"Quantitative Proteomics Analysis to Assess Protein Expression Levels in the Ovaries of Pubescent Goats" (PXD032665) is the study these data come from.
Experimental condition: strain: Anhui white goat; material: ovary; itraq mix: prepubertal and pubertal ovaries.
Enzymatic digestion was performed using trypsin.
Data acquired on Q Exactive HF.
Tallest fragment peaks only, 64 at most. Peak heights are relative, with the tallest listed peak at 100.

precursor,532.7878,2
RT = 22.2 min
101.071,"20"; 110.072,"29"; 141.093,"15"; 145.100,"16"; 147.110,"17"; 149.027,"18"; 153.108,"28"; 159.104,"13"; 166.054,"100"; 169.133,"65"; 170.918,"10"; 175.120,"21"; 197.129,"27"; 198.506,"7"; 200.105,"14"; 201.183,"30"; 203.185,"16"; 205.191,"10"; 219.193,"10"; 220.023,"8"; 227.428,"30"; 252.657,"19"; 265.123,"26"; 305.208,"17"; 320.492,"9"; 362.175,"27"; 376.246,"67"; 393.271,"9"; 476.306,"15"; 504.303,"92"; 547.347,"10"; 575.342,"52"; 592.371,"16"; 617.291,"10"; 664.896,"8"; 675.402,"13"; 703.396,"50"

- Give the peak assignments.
  y1 +M(ox) at 166.054 | y2 +V at 265.123 | y3 +P at 362.175 | b1 +(itraq8)-A at 376.246 | b2 +Q at 504.303 | b3 +A at 575.342 | b4 +Q at 703.396 | a2 at 476.306 | a3 at 547.347 | a4 at 675.402 | int PV-CO at 169.133 | int PV at 197.129 | imm(Q) at 101.071 | intact tag at 305.208

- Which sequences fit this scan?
  (itraq8)-AQAQPVM(ox), high

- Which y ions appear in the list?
  y1, y2 and y3.

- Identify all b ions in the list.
  b1, b2, b3 and b4.